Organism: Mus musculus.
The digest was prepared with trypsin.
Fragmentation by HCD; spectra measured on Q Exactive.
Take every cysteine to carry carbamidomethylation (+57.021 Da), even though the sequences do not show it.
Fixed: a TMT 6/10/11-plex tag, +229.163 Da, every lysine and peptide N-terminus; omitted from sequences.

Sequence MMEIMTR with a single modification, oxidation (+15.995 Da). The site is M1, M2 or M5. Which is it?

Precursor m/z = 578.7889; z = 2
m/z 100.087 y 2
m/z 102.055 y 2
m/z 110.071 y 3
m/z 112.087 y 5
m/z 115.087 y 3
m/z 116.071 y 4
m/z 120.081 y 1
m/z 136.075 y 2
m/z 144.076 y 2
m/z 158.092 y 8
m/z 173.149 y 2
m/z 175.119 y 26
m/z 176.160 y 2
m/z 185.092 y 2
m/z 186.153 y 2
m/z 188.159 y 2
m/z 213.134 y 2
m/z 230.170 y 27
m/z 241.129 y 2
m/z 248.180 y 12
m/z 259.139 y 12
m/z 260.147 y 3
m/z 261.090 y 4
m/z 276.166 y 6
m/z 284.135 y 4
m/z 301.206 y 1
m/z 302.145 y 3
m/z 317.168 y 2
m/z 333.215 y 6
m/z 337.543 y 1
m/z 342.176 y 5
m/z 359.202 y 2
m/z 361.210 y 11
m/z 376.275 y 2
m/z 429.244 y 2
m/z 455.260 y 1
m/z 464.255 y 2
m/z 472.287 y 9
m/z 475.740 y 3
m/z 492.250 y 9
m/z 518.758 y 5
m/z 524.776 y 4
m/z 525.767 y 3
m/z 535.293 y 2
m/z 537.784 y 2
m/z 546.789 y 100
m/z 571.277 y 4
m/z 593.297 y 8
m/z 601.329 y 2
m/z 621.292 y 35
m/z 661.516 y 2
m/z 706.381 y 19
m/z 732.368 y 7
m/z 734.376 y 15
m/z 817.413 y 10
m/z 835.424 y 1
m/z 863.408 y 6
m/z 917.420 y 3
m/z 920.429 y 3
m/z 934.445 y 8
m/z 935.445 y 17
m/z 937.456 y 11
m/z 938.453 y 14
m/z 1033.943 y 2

Localization to M5 is in line with b(2)+ at 492.250, b(3)+ at 621.292 and b(4)+ at 734.376; localization to M2 is not. Judged by b(1)+ at 361.210, b(3)+ at 621.292 and b(4)+ at 734.376, the fit is to M5 and not to M1. MMEIM[+15.9949]TR, with M5 as the site.

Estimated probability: 0.99
Labelled peaks: 546.789: p-CH4SO++ | 621.292: b(3)+ | 230.170: cleaved tag | 175.119: y(1)+ | 706.381: a(4)+ | 734.376: b(4)+ | 259.139: y(2)-NH3+ | 361.210: b(1)+ | 817.413: b(5)-CH4SO+ | 492.250: b(2)+ | 472.287: y(4)-CH4SO+ | 158.092: y(1)-NH3+ | 593.297: a(3)+ | 732.368: y(6)-CH4SO+ | 276.166: y(2)+ | 333.215: a(1)+ | 863.408: b(5)-H2O+ | 112.087: imm(R-NH3) | 601.329: y(5)-CH4SO+ | 359.202: y(3)-CH4SO+ | 464.255: a(2)+ | 102.055: imm(E)